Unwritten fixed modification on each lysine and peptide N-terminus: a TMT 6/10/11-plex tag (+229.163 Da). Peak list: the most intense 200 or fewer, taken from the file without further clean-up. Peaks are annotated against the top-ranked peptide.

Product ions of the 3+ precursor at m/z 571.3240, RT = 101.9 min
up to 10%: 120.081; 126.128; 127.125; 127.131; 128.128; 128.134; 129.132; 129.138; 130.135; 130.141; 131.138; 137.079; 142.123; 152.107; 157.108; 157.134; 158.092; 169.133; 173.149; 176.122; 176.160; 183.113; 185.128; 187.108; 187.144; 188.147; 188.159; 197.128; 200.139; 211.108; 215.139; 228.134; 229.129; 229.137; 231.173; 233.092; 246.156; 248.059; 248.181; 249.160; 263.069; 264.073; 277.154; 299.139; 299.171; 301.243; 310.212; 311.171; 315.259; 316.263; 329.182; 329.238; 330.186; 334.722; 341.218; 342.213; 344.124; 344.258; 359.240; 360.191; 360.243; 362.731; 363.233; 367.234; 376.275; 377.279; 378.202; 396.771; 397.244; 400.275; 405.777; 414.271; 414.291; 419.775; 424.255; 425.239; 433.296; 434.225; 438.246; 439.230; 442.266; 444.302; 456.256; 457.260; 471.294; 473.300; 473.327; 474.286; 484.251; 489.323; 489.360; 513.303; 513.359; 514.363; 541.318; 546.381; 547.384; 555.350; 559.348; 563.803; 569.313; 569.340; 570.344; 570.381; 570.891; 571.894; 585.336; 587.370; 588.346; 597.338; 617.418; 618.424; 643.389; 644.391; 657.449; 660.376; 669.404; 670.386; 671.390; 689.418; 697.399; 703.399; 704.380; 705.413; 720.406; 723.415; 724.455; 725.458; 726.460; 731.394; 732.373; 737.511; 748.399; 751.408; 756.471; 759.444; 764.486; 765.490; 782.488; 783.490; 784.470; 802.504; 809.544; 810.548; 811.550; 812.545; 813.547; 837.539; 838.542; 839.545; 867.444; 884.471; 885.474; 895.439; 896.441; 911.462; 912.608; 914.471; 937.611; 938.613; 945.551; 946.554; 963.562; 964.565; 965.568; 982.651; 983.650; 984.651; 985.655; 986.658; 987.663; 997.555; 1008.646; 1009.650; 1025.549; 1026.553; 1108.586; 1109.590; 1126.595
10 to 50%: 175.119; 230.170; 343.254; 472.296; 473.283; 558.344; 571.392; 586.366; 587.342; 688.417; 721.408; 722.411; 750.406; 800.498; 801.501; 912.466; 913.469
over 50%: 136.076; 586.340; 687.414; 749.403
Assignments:
175.119: y1
246.156: y2
359.240: y3
473.283: y4
586.366: y5
687.414: y6
800.498: y7
963.562: y8
343.254: b1
472.296: b2
586.340: b3
749.403: b4
912.466: b5
1025.549: b6
1126.595: b7
157.108: y1-H2O
158.092: y1-NH3
229.129: y2-NH3
342.213: y3-NH3
456.256: y4-NH3
569.340: y5-NH3
669.404: y6-H2O
670.386: y6-NH3
782.488: y7-H2O
945.551: y8-H2O
569.313: b3-NH3
731.394: b4-H2O
732.373: b4-NH3
895.439: b5-NH3
1108.586: b7-H2O
315.259: a1
444.302: a2
558.344: a3
721.408: a4
884.471: a5
997.555: a6
157.134: int LA-CO
185.128: int LA
187.144: int LT-CO
197.128: int LT-H2O
200.139: int LN-CO
215.139: int LT
228.134: int LN
249.160: int YL-CO
277.154: int YL
299.171: int NLA
311.171: int TLN-H2O
329.182: int TLN
341.218: int LNL
360.191: int YLT-H2O
378.202: int YLT
442.266: int LTLN
136.076: imm. Y
230.170: whole tag
126.128: tag reporter
127.125: tag reporter
127.131: tag reporter
128.128: tag reporter
128.134: tag reporter
129.132: tag reporter
129.138: tag reporter
130.135: tag reporter
130.141: tag reporter
131.138: tag reporter
137.079: imm. Y 13C
176.122: y1 13C
188.147: int LT-CO 13C
229.137: int LN 13C
231.173: whole tag 13C
316.263: a1 13C
330.186: int TLN 13C
344.258: b1 13C
360.243: y3 13C
457.260: y4-NH3 13C
473.300: b2 13C
474.286: y4 13C
559.348: a3 13C
570.344: y5-NH3 13C
587.342: b3 13C
587.370: y5 13C
588.346: b3 13C2
671.390: y6-NH3 13C
688.417: y6 13C
689.418: y6 13C2
722.411: a4 13C
723.415: a4 13C2
750.406: b4 13C
751.408: b4 13C2
783.490: y7-H2O 13C
801.501: y7 13C
802.504: y7 13C2
885.474: a5 13C
896.441: b5-NH3 13C
913.469: b5 13C
914.471: b5 13C2
946.554: y8-H2O 13C
964.565: y8 13C
965.568: y8 13C2
1026.553: b6 13C
1109.590: b7-H2O 13C
Top hit: IENYYLTLNLAR (almost certain, 99%)
Molecular formula: C76[13C]4H127N18[15N]O22 | Calculated mass: 1710.9508 Da | Precursor mass error: -0.3 ppm | Bond coverage: 11 of 11 | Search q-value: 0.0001 | Observed mass: 1710.950 Da

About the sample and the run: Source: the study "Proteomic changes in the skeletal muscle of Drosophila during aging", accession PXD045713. Sample origin: Drosophila melanogaster. Experimental condition: run type: fraction series; strain: w1118; material: thorax (skeletal muscle), male; mixed conditions: age 1 week and 8 weeks; fraction: 6. Proteins were subjected to digestion with trypsin. Acquired on Orbitrap Fusion with HCD.